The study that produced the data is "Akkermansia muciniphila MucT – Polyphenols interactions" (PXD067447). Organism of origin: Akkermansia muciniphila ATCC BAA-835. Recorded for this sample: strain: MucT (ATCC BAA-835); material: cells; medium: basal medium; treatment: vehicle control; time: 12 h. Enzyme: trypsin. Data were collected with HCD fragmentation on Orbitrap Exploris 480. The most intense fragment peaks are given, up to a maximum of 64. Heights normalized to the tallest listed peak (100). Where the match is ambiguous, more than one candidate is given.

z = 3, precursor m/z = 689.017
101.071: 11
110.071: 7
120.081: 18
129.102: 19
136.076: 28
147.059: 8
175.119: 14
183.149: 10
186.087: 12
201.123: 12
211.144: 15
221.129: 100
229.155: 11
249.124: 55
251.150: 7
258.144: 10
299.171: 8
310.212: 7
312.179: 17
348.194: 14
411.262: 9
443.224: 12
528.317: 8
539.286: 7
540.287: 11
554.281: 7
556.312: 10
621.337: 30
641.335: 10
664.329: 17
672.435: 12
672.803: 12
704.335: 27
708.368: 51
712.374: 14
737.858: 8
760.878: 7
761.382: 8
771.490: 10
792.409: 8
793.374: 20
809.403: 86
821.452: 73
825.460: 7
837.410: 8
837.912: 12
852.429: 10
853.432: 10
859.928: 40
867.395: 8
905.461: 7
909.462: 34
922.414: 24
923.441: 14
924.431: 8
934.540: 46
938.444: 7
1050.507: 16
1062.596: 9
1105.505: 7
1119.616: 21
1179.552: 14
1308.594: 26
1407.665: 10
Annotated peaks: 175.119 y1 +R | 312.179 y2 +H | 540.287 y4 +LD | 641.335 y5 +T | 712.374 y6 +A | 825.460 y7 +L | 852.429 b8 | 905.461 b9-H2O | 554.281 b11-H2O++ | 110.071 immonium H | 120.081 immonium F | 136.076 immonium Y | 853.432 b8 iso1
Sequence: KADGGFLYATTDLATLDHR
Posterior probability: 90%
Modifications: none
Formula: C91H141N25O30
Calculated monoisotopic mass: 2064.0276 Da
Precursor neutral mass: 2064.029 Da
Stretches of unproven order: K1-Y8, A9-D12, L16-D17
Likely interfering peptide: SGIGQILSPSVYR, 2+, precursor 688.88. Ions: 258.144 b3 | 443.224 b5 | 556.312 b6 | 621.337 y5 | 708.368 y6 | 821.452 y7 | 934.540 y8 | 1062.596 y9 | 1119.616 y10